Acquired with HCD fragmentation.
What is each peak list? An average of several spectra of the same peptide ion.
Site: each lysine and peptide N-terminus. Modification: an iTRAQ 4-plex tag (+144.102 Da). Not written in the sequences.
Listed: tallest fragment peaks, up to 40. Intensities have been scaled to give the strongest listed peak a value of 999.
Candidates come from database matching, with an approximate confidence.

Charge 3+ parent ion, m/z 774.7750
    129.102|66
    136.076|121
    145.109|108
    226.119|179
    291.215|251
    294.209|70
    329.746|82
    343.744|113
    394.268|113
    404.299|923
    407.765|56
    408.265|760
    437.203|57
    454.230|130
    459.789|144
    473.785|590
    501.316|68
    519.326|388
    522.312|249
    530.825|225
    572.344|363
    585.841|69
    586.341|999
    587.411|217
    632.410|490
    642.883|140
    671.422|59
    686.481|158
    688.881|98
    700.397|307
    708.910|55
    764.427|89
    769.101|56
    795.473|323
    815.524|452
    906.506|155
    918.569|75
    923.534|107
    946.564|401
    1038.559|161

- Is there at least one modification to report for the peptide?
  Nope.

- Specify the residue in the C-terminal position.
  Leucine or isoleucine, i.e. L/I.

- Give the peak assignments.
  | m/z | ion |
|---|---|
| 136.08 | Imm-Y |
| 145.11 | intact tag |
| 226.12 | internal PQ |
| 294.21 | b3^2 |
| 343.74 | b4^2 |
| 404.30 | y2 |
| 408.27 | b5^2 |
| 454.23 | internal PQLD |
| 473.79 | b6^2 |
| 501.32 | y3-H2O |
| 519.33 | y3 |
| 522.31 | b7^2 |
| 586.34 | b8^2 |
| 587.41 | b3 |
| 632.41 | y4 |
| 642.88 | b9^2 |
| 686.48 | b4 |
| 688.88 | y10^2 |
| 700.40 | b10^2 |
| 764.43 | b11^2 |
| 769.10 | precursor-NH3^3 |
| 795.47 | y5 |
| 815.52 | b5 |
| 906.51 | y6-NH3 |
| 918.57 | a6 |
| 923.53 | y6 |
| 946.56 | b6 |
| 1038.56 | y7 |

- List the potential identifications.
  1. GIKVEMPQLDQYLDKL (very strong)

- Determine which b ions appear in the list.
  b3, b4, b5, b6, b7, b8, b9, b10 and b11.

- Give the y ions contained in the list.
  y2, y3, y4, y5, y6, y7 and y10.